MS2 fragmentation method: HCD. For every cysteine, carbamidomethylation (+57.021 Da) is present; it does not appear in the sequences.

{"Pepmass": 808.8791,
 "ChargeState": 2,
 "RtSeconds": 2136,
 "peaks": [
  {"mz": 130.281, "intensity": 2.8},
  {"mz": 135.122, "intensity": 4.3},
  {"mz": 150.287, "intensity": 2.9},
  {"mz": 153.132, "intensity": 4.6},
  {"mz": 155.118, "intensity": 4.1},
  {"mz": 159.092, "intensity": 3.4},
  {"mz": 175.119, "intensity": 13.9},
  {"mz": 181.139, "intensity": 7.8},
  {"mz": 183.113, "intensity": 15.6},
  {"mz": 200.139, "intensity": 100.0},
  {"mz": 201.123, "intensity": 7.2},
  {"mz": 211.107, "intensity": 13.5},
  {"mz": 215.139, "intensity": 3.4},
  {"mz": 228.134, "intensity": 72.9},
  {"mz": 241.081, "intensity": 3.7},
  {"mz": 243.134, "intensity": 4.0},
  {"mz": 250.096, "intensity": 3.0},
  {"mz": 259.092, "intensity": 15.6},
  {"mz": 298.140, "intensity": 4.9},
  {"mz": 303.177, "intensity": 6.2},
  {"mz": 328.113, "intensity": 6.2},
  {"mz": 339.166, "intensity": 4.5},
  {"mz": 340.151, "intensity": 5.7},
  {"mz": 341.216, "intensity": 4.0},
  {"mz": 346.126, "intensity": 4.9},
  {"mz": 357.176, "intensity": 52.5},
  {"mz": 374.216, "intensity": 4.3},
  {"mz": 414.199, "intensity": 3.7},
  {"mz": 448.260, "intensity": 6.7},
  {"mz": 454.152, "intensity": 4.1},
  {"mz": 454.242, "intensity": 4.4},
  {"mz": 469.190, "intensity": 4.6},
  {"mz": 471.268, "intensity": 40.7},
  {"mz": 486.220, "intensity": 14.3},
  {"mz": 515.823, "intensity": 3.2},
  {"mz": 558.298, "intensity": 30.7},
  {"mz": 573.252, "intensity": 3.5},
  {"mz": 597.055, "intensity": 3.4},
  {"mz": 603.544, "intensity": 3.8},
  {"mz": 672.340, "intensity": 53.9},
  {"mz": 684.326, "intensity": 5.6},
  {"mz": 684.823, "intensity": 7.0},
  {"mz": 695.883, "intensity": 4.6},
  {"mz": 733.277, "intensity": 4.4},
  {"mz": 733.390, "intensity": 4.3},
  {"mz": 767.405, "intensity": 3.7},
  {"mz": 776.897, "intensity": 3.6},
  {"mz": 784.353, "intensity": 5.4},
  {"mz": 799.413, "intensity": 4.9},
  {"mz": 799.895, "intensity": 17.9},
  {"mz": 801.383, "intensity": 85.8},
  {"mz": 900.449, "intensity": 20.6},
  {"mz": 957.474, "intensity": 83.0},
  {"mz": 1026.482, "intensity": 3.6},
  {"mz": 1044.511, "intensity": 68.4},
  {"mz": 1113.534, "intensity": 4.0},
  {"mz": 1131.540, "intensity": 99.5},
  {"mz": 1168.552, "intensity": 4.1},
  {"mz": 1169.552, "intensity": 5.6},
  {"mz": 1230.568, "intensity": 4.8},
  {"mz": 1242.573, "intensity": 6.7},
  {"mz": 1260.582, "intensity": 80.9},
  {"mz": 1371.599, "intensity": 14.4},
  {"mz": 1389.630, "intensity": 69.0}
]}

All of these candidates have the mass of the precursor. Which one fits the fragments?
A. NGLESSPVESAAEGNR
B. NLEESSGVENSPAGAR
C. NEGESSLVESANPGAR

The answer is NLEESSGVENSPAGAR, option B.

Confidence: 0.99
Annotation: y1 at 175.12 | a2 at 200.14 | b2-NH3 at 211.11 | int(LE-CO) at 215.14 | b2 at 228.13 | int(EE-H2O) at 241.08 | int(LE) at 243.13 | int(EE) at 259.09 | y3 at 303.18 | int(EES-H2O) at 328.11 | b3-H2O at 339.17 | b3-NH3 at 340.15 | int(EES) at 346.13 | b3 at 357.18 | y4 at 374.22 | y5-NH3 at 454.24 | b4-NH3 at 469.19 | y5 at 471.27 | b4 at 486.22 | y6 at 558.30 | b5 at 573.25 | y7 at 672.34 | y8-NH3 at 784.35 | y8 at 801.38 | y9 at 900.45 | y10 at 957.47 | y11-H2O at 1026.48 | y11 at 1044.51 | y12-H2O at 1113.53 | y12 at 1131.54 | y13-H2O at 1242.57 | y13 at 1260.58 | b14 at 1371.60 | y14 at 1389.63